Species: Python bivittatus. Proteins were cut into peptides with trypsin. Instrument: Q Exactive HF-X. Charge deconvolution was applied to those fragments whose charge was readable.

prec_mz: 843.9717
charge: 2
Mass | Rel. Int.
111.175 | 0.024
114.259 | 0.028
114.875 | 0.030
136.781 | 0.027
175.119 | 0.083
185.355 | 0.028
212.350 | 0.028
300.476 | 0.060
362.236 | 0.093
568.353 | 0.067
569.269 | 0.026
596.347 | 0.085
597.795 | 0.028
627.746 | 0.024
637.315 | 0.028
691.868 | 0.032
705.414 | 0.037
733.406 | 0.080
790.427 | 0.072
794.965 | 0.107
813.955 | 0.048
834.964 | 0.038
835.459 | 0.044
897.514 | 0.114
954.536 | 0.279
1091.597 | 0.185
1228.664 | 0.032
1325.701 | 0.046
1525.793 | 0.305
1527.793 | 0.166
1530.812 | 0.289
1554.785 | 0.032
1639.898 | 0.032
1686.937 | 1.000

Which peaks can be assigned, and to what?
175.119 (y1), 362.236 (b1), 568.353 (a3), 596.347 (b3), 705.414 (a4), 733.406 (b4), 790.427 (b5), 834.964 (prec-H2O^2+), 835.459 (prec-NH3^2+), 897.514 (y8), 954.536 (y9), 1091.597 (y10), 1228.664 (y11), 1325.701 (y12), 1686.937 (prec)

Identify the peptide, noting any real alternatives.
  (tmtpro)-GPHHGPPVTQTVR [99%]

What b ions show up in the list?
b1, b3, b4 and b5.

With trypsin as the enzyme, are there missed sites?
No missed sites.

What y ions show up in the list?
y1, y8, y9, y10, y11 and y12.

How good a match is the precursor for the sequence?
The m/z should be 843.9716 in theory, so the error is +0.1 ppm.